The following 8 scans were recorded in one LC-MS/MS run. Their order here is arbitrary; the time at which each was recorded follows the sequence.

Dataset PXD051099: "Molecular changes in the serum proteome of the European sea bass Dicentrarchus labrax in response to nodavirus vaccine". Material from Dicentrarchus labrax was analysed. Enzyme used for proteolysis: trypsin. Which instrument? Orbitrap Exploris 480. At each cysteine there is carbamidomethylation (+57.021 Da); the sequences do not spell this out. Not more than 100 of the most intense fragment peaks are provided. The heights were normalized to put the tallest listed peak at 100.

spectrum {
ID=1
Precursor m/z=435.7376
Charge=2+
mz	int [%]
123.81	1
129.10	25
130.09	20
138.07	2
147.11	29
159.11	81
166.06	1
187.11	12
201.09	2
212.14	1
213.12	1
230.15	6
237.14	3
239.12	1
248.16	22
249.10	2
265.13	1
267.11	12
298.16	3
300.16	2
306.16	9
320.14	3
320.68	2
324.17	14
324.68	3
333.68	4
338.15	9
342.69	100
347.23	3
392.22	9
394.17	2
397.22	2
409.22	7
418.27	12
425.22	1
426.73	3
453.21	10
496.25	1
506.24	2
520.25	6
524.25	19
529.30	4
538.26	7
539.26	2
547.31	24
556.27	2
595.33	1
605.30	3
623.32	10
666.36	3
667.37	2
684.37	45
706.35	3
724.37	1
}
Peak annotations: 147.11 = y1, 248.16 = y2, 347.23 = y3, 418.27 = y4, 547.31 = y5, 684.37 = y6, 342.69 = y6²⁺, 392.22 = y7²⁺, 187.11 = b2, 324.17 = b3, 453.21 = b4, 524.25 = b5, 623.32 = b6, 724.37 = b7, 129.10 = y1-H2O, 130.09 = y1-NH3, 230.15 = y2-H2O, 529.30 = y5-H2O, 666.36 = y6-H2O, 333.68 = y6-H2O²⁺, 306.16 = b3-H2O, 506.24 = b5-H2O, 605.30 = b6-H2O, 706.35 = b7-H2O, 159.11 = a2, 425.22 = a4, 496.25 = a5, 426.73 = precursor-H2O²⁺, 201.09 = EA internal, 237.14 = VH internal, 239.12 = HE-CO internal, 249.10 = HE-H2O internal, 267.11 = HE internal, 300.16 = EAV internal, 320.14 = HEA-H2O internal, 338.15 = HEA internal
Proposed sequence: SVHEAVTK
Confidence: 99%
Recorded at 13.3 min

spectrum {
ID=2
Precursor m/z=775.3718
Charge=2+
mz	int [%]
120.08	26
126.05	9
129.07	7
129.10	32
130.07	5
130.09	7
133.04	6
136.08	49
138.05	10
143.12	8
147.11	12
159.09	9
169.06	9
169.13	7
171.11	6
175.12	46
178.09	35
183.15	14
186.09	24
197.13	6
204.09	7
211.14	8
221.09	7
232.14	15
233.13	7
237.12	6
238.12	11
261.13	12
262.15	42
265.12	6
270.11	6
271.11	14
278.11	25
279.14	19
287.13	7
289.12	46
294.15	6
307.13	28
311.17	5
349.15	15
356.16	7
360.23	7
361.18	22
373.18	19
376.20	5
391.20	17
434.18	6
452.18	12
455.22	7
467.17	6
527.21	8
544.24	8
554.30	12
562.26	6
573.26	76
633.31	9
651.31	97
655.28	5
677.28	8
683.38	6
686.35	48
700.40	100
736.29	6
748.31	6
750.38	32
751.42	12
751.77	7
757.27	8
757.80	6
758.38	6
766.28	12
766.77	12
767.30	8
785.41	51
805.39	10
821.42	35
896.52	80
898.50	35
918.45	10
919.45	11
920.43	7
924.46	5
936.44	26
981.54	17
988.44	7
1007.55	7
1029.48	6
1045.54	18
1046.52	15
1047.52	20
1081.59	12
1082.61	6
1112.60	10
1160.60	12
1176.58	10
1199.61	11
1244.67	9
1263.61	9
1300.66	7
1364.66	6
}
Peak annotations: 175.12 = y1, 232.14 = y2, 361.18 = y3, 573.26 = y5, 686.35 = y6, 785.41 = y7, 898.50 = y8, 1045.54 = y9, 1176.58 = y10, 1263.61 = y11, 1364.66 = y12, 186.09 = b2, 287.13 = b3, 981.54 = y9-CH4SO, 1199.61 = y11-CH4SO, 1300.66 = y12-CH4SO, 169.06 = b2-NH3, 270.11 = b3-NH3, 356.16 = b4-H2O
Proposed sequence: GQTSMM(+15.99)IVLPDEGR
Confidence: 98%
Recorded at 58.8 min

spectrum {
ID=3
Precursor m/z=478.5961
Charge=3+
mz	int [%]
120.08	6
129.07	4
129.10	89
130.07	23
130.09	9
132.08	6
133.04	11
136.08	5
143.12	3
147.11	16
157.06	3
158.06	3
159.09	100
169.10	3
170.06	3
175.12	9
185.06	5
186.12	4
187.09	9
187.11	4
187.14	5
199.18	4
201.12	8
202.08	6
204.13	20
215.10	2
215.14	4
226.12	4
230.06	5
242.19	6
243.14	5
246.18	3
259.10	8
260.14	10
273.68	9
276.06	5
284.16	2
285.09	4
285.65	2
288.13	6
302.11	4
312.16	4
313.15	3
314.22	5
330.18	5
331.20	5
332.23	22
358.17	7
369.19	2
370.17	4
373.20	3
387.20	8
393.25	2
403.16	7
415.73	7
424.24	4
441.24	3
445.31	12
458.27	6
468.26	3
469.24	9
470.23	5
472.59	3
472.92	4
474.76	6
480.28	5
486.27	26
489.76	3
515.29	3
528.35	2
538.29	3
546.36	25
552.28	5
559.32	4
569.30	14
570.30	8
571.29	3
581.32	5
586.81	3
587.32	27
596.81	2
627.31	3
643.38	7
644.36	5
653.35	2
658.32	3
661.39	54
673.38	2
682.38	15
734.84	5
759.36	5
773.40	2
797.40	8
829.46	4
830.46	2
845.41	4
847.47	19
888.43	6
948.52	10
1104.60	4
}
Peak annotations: 147.11 = y1, 204.13 = y2, 332.23 = y3, 445.31 = y4, 546.36 = y5, 273.68 = y5²⁺, 661.39 = y6, 331.20 = y6²⁺, 847.47 = y7, 424.24 = y7²⁺, 948.52 = y8, 474.76 = y8²⁺, 1104.60 = y10, 653.35 = y12²⁺, 243.14 = b2, 330.18 = b3, 387.20 = b4, 486.27 = b5, 587.32 = b6, 773.40 = b7, 888.43 = b8, 129.10 = y1-H2O, 130.09 = y1-NH3, 186.12 = y2-H2O, 187.11 = y2-NH3, 314.22 = y3-H2O, 528.35 = y5-H2O, 643.38 = y6-H2O, 644.36 = y6-NH3, 829.46 = y7-H2O, 415.73 = y7-NH3²⁺, 515.29 = y9-H2O²⁺, 226.12 = b2-NH3, 313.15 = b3-NH3, 369.19 = b4-H2O, 370.17 = b4-NH3, 468.26 = b5-H2O, 469.24 = b5-NH3, 569.30 = b6-H2O, 285.65 = b6-NH3²⁺, 458.27 = a5, 559.32 = a6, 472.92 = precursor-NH3³⁺, 187.14 = TL-CO internal, 201.12 = VT internal, 202.08 = NS internal, 215.14 = TL internal, 242.19 = LK internal, 259.10 = NSG internal, 260.14 = TW-CO internal, 288.13 = TW internal, 302.11 = WD internal, 358.17 = NSGV internal, 403.16 = TWD internal, 159.09 = imm(W)
Proposed sequence: KNSGVTWDTLKGK
Confidence: 99%
Recorded at 26.9 min

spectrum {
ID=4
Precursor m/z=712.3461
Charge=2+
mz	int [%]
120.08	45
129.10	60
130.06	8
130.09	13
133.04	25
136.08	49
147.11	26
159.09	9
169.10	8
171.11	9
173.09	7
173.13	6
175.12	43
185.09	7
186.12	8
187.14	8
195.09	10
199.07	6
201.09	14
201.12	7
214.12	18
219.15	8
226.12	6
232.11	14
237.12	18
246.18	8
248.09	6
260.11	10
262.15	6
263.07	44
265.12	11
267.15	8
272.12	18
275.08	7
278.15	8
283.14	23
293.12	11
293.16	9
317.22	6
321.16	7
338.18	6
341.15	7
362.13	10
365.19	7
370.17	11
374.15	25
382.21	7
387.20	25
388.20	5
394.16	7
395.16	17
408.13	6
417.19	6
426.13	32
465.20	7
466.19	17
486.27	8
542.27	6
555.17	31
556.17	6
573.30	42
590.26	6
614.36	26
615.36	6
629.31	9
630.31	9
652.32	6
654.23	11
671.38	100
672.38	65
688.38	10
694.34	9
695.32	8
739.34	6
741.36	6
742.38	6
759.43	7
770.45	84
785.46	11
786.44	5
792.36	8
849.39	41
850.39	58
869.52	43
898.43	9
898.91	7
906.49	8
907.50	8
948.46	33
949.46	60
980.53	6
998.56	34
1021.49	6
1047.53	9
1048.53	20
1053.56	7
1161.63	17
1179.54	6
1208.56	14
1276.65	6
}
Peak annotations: 175.12 = y1, 262.15 = y2, 614.36 = y6, 671.38 = y7, 770.45 = y8, 869.52 = y9, 998.56 = y10, 1161.63 = y11, 1276.65 = y12, 263.07 = b2, 426.13 = b3, 555.17 = b4, 199.07 = b2-CH4SO, 362.13 = b3-CH4SO, 226.12 = GPA internal, 136.08 = imm(Y)
Proposed sequence: M(+15.99)DYEVVGPAALSR
Confidence: 99%
Looks chimeric with: VNCVVGYSGFYR [z=2] - 214.12 = b2, 338.18 = y2, 374.15 = b3, 629.31 = b6, 792.36 = y6, 849.39 = y7, 948.46 = y8, 1047.53 = y9
Recorded at 56.3 min

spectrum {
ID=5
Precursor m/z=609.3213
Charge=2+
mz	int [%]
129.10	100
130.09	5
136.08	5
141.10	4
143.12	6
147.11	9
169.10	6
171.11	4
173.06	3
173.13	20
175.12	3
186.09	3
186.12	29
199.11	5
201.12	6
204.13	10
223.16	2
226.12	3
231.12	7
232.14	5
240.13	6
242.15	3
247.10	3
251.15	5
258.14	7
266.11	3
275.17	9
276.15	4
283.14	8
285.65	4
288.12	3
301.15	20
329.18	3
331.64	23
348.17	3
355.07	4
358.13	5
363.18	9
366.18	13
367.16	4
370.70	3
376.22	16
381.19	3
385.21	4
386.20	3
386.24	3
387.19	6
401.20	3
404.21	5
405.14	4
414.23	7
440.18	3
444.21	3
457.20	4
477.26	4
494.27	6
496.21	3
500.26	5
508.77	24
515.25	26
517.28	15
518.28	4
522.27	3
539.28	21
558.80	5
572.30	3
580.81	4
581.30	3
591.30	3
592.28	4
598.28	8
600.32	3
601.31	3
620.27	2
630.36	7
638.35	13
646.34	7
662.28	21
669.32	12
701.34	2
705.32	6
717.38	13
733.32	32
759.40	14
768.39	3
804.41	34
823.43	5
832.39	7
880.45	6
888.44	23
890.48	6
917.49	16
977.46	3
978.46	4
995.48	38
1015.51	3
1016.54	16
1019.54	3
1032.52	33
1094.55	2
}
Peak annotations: 147.11 = y1, 276.15 = y2, 404.21 = y3, 646.34 = y5, 717.38 = y6, 804.41 = y7, 917.49 = y8, 1032.52 = y9, 580.81 = y10²⁺, 186.12 = b2, 301.15 = b3, 414.23 = b4, 572.30 = b6, 701.34 = b7, 129.10 = y1-H2O, 130.09 = y1-NH3, 258.14 = y2-H2O, 386.20 = y3-H2O, 387.19 = y3-NH3, 169.10 = b2-NH3, 283.14 = b3-H2O, 600.32 = precursor-H2O²⁺, 288.12 = SAE internal, 401.20 = LSAE internal
Proposed sequence: GKDLSAELQEK
Confidence: 99%
Looks chimeric with: KEADAM(+15.99)AVDGGQVYTAGK [z=3] - 204.13 = y2, 275.17 = y3, 329.18 = b3, 376.22 = y4, 444.21 = b4, 515.25 = b5, 539.28 = y5, 638.35 = y6, 662.28 = b6, 733.32 = b7, 823.43 = y8, 832.39 = b8, 880.45 = y9, 995.48 = y10, 1094.55 = y11
Recorded at 25.2 min

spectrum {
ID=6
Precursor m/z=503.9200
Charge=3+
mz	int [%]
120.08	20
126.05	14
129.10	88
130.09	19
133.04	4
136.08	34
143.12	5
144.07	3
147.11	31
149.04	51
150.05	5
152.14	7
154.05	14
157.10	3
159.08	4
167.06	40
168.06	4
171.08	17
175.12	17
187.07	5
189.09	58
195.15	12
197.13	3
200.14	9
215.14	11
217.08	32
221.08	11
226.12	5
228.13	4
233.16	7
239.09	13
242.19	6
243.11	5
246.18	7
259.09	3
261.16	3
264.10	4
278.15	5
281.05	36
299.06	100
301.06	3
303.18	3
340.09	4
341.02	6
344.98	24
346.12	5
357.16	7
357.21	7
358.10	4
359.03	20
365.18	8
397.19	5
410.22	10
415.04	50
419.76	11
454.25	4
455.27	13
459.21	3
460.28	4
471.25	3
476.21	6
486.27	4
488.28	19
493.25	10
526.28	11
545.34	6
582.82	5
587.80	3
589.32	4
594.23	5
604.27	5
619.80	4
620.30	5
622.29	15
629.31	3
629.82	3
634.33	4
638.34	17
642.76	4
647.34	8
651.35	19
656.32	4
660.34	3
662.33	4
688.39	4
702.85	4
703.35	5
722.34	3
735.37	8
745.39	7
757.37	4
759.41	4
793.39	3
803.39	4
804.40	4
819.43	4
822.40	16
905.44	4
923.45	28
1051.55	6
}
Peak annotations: 147.11 = y1, 278.15 = y2, 365.18 = y3, 493.25 = y4, 622.29 = y5, 735.37 = y6, 822.40 = y7, 923.45 = y8, 1051.55 = y9, 526.28 = y9²⁺, 582.82 = y10²⁺, 647.34 = y11²⁺, 217.08 = b2, 346.12 = b3, 459.21 = b4, 129.10 = y1-H2O, 130.09 = y1-NH3, 476.21 = y4-NH3, 604.27 = y5-H2O, 804.40 = y7-H2O, 905.44 = y8-H2O, 638.34 = y11-H2O²⁺, 702.85 = y12-H2O²⁺, 703.35 = y12-NH3²⁺, 757.37 = b7-H2O, 189.09 = a2
Proposed sequence: SEELKTSLEQSMK
Confidence: 99%
Recorded at 33.8 min

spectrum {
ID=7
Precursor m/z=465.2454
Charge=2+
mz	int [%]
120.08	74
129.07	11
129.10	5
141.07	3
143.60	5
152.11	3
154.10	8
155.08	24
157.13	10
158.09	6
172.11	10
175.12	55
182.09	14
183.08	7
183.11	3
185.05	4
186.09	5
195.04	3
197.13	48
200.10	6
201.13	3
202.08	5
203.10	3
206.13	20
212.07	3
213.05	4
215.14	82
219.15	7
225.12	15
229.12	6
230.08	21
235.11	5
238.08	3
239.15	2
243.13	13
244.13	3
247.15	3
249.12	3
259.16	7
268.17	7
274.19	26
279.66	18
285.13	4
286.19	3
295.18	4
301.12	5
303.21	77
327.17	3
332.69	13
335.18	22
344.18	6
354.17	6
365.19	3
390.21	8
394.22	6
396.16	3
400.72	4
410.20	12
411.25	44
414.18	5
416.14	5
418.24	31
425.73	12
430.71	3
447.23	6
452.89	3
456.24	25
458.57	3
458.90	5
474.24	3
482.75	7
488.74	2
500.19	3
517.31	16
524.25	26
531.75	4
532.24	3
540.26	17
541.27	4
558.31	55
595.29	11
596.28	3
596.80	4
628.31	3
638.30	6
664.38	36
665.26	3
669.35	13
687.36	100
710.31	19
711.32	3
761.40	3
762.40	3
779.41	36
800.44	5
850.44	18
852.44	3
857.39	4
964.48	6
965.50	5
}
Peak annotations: 175.12 = y1, 274.19 = y2, 411.25 = y3, 558.31 = y4, 279.66 = y4²⁺, 687.36 = y5, 344.18 = y5²⁺, 800.44 = y6, 400.72 = y6²⁺, 243.13 = b2, 158.09 = y1-NH3, 394.22 = y3-NH3, 669.35 = y5-H2O, 335.18 = y5-H2O²⁺, 225.12 = b2-H2O, 354.17 = b3-H2O, 638.30 = b5-H2O, 215.14 = a2, 456.24 = precursor-H2O²⁺, 285.13 = FH internal, 120.08 = imm(F)
Proposed sequence: EIEFHVR
Confidence: 99%
Looks chimeric with: QAIDNADFVDKR [z=3] - 200.10 = b2, 303.21 = y2, 418.24 = y3, 517.31 = y4, 664.38 = y5, 779.41 = y6, 850.44 = y7
Recorded at 31.8 min

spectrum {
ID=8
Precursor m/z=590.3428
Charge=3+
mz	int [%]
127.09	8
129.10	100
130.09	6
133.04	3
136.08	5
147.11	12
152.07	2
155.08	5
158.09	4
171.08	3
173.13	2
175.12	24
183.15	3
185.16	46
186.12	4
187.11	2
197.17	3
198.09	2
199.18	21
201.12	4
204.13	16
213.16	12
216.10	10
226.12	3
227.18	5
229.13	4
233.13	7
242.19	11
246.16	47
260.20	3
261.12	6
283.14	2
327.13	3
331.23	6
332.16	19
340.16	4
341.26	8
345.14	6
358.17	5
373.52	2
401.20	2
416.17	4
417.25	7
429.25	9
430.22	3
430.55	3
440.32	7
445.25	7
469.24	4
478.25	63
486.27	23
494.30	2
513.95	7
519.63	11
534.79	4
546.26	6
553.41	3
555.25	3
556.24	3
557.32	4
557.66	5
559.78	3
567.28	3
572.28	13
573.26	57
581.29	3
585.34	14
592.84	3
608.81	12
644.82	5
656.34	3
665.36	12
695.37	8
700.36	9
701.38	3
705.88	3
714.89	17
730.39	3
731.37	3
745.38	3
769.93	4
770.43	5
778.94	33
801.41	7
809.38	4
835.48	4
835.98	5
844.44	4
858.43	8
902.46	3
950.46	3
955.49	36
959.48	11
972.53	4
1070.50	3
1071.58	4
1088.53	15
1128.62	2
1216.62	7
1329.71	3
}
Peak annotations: 147.11 = y1, 204.13 = y2, 429.25 = y4, 486.27 = y5, 585.34 = y6, 700.36 = y7, 801.41 = y8, 902.46 = y9, 959.48 = y10, 1088.53 = y11, 1216.62 = y12, 608.81 = y12²⁺, 1329.71 = y13, 665.36 = y13²⁺, 714.89 = y14²⁺, 778.94 = y15²⁺, 519.63 = y15³⁺, 835.48 = y16²⁺, 557.32 = y16³⁺, 213.16 = b2, 341.26 = b3, 440.32 = b4, 553.41 = b5, 592.84 = b11²⁺, 129.10 = y1-H2O, 130.09 = y1-NH3, 186.12 = y2-H2O, 187.11 = y2-NH3, 469.24 = y5-NH3, 1070.50 = y11-H2O, 656.34 = y13-H2O²⁺, 705.88 = y14-H2O²⁺, 769.93 = y15-H2O²⁺, 770.43 = y15-NH3²⁺, 185.16 = a2, 283.14 = GPQ internal, 340.16 = GPQG internal, 557.66 = y16³⁺ isotope
Proposed sequence: VLKVIKEGTTDVGPQGK
Confidence: 99%
Recorded at 27.2 min